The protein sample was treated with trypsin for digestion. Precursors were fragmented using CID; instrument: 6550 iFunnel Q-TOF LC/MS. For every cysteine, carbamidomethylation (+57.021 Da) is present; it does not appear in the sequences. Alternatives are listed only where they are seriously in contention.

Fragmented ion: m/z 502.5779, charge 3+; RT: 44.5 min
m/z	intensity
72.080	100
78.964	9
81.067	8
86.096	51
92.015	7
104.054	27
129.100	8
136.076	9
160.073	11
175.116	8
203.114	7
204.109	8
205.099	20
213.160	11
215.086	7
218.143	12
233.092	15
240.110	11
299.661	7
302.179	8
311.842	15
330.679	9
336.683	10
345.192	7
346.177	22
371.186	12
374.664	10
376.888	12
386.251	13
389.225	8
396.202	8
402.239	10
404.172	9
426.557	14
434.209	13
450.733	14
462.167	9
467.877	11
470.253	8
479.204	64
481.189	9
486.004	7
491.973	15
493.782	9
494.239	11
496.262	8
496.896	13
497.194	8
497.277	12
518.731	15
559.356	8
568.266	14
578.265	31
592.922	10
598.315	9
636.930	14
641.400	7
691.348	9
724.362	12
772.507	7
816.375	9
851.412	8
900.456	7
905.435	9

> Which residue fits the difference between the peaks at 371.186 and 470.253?
Gap: 99.067 | Match: valine (V) | Residue mass: 99.068

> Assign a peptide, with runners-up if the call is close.
VGDVVGAGCLVGSCR (high)

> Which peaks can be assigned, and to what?
175.116 = y1; 479.204 = y4; 578.265 = y5; 691.348 = y6; 346.177 = y6++; 518.731 = y10++; 568.266 = y11++; 371.186 = b4; 470.253 = b5; 598.315 = b7; 404.172 = y3-H2O; 462.167 = y4-NH3; 129.100 = a2; 496.896 = precursor-NH3+++; 72.080 = Imm-V; 86.096 = Imm-L/I